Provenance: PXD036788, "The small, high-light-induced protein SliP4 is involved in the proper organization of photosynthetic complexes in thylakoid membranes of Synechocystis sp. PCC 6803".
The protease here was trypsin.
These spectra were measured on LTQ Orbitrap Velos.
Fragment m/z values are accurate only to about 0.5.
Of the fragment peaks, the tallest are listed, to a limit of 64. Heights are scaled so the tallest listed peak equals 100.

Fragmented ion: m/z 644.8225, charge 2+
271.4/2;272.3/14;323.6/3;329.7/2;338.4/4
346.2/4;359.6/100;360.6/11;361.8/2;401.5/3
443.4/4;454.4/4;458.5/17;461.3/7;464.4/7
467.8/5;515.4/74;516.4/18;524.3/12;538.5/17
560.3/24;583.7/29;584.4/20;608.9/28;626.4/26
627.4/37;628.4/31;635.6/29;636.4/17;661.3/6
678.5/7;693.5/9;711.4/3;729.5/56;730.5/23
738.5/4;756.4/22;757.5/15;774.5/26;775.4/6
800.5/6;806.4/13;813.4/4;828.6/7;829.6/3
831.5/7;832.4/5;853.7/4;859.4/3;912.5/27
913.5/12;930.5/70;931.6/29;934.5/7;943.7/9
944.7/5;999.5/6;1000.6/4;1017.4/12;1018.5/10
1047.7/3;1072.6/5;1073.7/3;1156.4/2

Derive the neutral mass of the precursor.
1287.630 Da. Working: subtract the proton mass 1.00728 from the m/z, then multiply by 2.

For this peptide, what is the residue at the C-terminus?
Arginine, R.

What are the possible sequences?
TDEDVTLGVSPR
Probability correct: 99%

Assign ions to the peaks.
| m/z | ion |
|---|---|
| 272.3 | y2 |
| 346.2 | b3 |
| 458.5 | y4 |
| 461.3 | b4 |
| 515.4 | y5 |
| 516.4 | y5 M+1 |
| 560.3 | b5 |
| 628.4 | y6 |
| 661.3 | b6 |
| 711.4 | y7-H2O |
| 729.5 | y7 |
| 730.5 | y7 M+1 |
| 756.4 | b7-H2O |
| 774.5 | b7 |
| 775.4 | b7 M+1 |
| 813.4 | b8-H2O |
| 828.6 | y8 |
| 829.6 | y8 M+1 |
| 831.5 | b8 |
| 912.5 | b9-H2O |
| 913.5 | b9-H2O M+1 |
| 930.5 | b9 |
| 931.6 | b9 M+1 |
| 943.7 | y9 |
| 944.7 | y9 M+1 |
| 999.5 | b10-H2O |
| 1000.6 | b10-H2O M+1 |
| 1017.4 | b10 |
| 1018.5 | b10 M+1 |
| 1072.6 | y10 |
| 1073.7 | y10 M+1 |